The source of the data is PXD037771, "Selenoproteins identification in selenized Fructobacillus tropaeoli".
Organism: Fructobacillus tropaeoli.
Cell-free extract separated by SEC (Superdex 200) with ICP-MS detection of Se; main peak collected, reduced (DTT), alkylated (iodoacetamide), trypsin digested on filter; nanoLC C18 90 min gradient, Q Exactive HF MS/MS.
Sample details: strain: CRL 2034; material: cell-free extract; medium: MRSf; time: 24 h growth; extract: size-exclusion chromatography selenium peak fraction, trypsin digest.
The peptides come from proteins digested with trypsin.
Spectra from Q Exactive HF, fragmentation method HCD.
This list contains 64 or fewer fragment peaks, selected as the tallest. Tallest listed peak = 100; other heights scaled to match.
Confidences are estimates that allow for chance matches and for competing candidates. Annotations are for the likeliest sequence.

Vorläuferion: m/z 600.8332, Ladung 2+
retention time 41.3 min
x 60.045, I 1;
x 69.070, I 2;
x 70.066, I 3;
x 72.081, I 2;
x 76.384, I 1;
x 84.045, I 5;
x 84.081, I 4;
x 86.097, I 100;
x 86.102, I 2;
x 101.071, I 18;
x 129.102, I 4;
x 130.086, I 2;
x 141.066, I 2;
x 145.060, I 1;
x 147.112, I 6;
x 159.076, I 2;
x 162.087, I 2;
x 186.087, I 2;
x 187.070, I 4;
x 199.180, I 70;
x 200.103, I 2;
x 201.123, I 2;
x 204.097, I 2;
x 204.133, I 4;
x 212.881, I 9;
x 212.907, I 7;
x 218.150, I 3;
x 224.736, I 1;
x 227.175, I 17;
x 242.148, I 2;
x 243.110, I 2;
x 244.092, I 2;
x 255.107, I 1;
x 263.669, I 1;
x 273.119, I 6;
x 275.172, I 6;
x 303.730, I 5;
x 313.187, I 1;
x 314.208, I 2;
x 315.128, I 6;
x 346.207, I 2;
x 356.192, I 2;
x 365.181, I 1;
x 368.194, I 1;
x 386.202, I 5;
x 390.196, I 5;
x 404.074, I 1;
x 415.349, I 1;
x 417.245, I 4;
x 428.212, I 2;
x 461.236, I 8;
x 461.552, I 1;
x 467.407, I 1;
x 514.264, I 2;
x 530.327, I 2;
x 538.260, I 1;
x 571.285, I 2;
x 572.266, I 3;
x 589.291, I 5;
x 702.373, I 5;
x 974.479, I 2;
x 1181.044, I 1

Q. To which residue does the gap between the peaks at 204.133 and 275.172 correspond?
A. Observed 71.039, residue mass 71.037, matched to alanine (A).

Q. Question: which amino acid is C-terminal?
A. K, that is, lysine.

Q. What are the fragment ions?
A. 147.112 is y1+ +K | 204.133 is y2+ +G | 275.172 is y3+ +A | 390.196 is y4+ +D | 461.236 is y5+ +A | 589.291 is y6+ +Q | 702.373 is y7+ +L | 974.479 is y10+ +SGQ | 227.175 is b2+ +LI | 314.208 is b3+ +S | 129.102 is y1-H2O+ | 130.086 is y1-NH3+ | 571.285 is y6-H2O+ | 572.266 is y6-NH3+ | 199.180 is a2+ | 145.060 is int SG | 159.076 is int AD-CO | 186.087 is int GQ | 187.070 is int AD | 200.103 is int QA | 201.123 is int IS | 242.148 is int QL | 244.092 is int DAG | 255.107 is int SGQ-H2O | 273.119 is int SGQ | 313.187 is int LQA | 315.128 is int QAD | 386.202 is int ISGQ | 428.212 is int LQAD | 60.045 is imm S | 84.045 is imm Q-NH3 | 84.081 is imm K-NH3 | 86.097 is imm L/I | 101.071 is imm Q

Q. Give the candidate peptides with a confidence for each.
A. LISGQLQADAGK, very high

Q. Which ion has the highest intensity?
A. m/z 86.097 is due to imm L/I, that is, the immonium ion of leucine or isoleucine.